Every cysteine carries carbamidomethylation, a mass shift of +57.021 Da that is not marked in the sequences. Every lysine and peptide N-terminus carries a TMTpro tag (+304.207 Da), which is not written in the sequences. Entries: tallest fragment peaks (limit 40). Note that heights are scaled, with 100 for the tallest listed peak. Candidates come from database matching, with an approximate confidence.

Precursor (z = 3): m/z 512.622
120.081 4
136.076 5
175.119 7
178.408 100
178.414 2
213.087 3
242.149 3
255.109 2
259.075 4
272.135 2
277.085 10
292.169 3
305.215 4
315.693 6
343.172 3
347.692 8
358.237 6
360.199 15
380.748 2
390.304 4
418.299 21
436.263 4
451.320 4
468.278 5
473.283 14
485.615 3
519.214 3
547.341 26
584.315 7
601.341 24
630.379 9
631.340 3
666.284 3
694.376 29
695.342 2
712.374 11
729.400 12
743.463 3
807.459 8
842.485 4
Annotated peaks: 175.119 -> y1 +R, 360.199 -> y3 +AN, 473.283 -> y4 +I, 601.341 -> y5 +Q, 729.400 -> y6 +Q, 842.485 -> y7 +L, 418.299 -> b1 +L, 547.341 -> b2 +E, 694.376 -> b3 +M[Oxidation], 807.459 -> b4 +L, 272.135 -> y2-NH3, 343.172 -> y3-NH3, 584.315 -> y5-NH3, 712.374 -> y6-NH3, 630.379 -> b3-CH4SO, 743.463 -> b4-CH4SO, 390.304 -> a1, 242.149 -> int. LQ, 259.075 -> int. EM[Oxidation]-H2O, 277.085 -> int. EM[Oxidation], 305.215 -> tag ion
Possible peptides:
- LEM[Oxidation]LQQIANR | confident, 99%
Modifications: oxidation on M3
Formula: C59[13C]7H115N17[15N]2O20S
Monoisotopic mass: 1534.8462 Da
Intensity explained: 56%
Backbone bonds with an ion: 8 of 9
Source protein: Dystonin (DST, Q03001)
Residues: 383-392
Organism: Homo sapiens
Measured neutral mass: 1534.844 Da
Order taken from the database: A8-N9

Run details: Species: Homo sapiens. Sample details: strain: HCT116; material: cell lysate; extract: soluble fraction after 48-58 °C heat gradient; multiplexed treatments: water control, O-acetyl-ADP-ribose, ADP-ribose, nicotinamide, NAD, AMP (1 mM each). Proteins were digested with trypsin. Instrument: Orbitrap Fusion Lumos (fragmentation by HCD).